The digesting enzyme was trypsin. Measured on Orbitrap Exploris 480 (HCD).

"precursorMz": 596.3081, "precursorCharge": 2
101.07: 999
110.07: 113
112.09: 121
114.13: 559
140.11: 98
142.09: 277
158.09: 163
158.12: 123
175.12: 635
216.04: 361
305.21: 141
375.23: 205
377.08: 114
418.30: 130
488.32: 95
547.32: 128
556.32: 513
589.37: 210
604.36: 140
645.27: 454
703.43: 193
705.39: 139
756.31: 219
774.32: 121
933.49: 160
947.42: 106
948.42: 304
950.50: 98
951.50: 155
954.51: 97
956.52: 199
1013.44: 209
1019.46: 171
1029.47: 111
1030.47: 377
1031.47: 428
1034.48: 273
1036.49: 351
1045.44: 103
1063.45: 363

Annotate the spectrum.
Imm-R-NH3 (112.09); y(1)-NH3 (158.09); y(1) (175.12); Imm-Y(ph) (216.04); tag ion (305.21); b(1) (418.30); precursor-H3PO4++ (547.32); b(3) (604.36); y(5) (645.27); b(4) (703.43); y(6)-H2O (756.31); y(6) (774.32)

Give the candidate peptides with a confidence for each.
  [TMTpro]-IEGVY[Phospho]AR [confident]

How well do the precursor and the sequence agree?
The error is -0.4 ppm relative to the theoretical m/z of 596.3083.

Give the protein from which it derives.
Large ribosomal subunit protein eL33 (RPL35A, P18077), residues 30 to 36.

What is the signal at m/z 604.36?
m/z 604.36 corresponds to b(3), i.e. the first 3 residues (IEG), charge 1+.

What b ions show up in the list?
b1, b3 and b4.